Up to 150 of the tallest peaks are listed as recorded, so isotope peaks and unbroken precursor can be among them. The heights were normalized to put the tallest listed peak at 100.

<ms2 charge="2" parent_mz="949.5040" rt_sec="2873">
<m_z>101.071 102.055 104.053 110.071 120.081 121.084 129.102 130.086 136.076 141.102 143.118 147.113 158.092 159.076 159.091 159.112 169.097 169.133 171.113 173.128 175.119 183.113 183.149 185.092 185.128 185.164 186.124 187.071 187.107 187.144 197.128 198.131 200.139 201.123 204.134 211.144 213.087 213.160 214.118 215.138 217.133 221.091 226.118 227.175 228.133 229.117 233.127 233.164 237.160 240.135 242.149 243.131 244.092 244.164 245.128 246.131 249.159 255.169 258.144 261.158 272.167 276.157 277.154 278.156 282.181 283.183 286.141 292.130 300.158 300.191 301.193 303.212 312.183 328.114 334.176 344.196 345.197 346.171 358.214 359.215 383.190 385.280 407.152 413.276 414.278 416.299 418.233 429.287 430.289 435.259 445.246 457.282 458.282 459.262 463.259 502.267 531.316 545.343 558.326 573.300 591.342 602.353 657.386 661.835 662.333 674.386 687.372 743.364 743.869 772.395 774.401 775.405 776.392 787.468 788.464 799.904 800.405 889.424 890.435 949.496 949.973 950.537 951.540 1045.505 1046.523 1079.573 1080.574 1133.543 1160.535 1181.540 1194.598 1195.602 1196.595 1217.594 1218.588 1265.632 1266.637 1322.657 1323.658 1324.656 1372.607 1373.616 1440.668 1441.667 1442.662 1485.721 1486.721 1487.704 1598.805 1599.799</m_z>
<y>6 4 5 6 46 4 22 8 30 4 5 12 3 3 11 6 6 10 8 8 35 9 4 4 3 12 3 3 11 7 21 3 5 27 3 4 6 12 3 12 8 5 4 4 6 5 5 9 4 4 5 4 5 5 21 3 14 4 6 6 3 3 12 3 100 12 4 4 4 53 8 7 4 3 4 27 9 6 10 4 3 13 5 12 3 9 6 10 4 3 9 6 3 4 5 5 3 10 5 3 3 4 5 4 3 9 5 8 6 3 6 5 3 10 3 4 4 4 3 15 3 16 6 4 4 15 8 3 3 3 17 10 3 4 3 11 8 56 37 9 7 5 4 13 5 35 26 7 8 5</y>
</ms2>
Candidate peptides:
1. LSVLYGADEYLEELKR, 0.90
Calculated monoisotopic mass: 1896.9833 Da; Precursor mass error: +5.3 ppm; Bonds covered: 13 of 15; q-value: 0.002; Neutral mass: 1896.993 Da; Order not fixed by the main ion series: L1-S2, E9-Y10
Labelled peaks: b3-H2O (282.181) | y11 (1322.657) | b3 (300.191) | y11 13C (1323.658) | y1 (175.119) | y12 (1485.721) | Imm-Y (136.076) | b2 (201.123) | y12 13C (1486.721) | y9 (1194.598) | y8 (1079.573) | precursor++ (949.496) | internal LY-CO (249.159) | a4 (385.280) | internal LY (277.154) | internal LE-CO (215.138) | b3-H2O 13C (283.183) | b4 (413.276) | internal VL (213.160) | internal VL-CO (185.164) | internal SV (187.107) | y10 (1265.632) | y6 (787.468) | y9 13C (1195.602) | y4 (545.343) | y5 (674.386) | b2-H2O (183.113) | y11 13C2 (1324.656) | y3 (416.299) | y13 (1598.805) | y12++ (743.364) | y10 13C (1266.637) | a2 (173.128) | y8 13C (1080.574) | b3 13C (301.193) | y2 (303.212) | internal SV-CO (159.112) | internal SV-H2O (169.097) | y12++ 13C (743.869) | y13 13C (1599.799) | b5-H2O (558.326) | internal GAD (244.092) | internal YG (221.091) | y13++ (799.904) | y13++ 13C (800.405) | internal LE (243.131) | Imm-E (102.055) | internal YGA (292.130) | internal LYG (334.176) | y11++ (661.835) | internal AD-CO (159.076) | internal AD (187.071) | y11++ 13C (662.333) | internal LY 13C (278.156) | y1-NH3 (158.092) | y9 13C2 (1196.595) | b4 13C (414.278)

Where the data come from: The material is from Prorocentrum donghaiense. Sample details: material: cells (field phytoplankton); setting: coastal sea, dinoflagellate bloom area; extract: tryptic peptides, high-pH reversed-phase fraction. Protease used: trypsin. MS/MS on Q Exactive HF, fragmentation by HCD.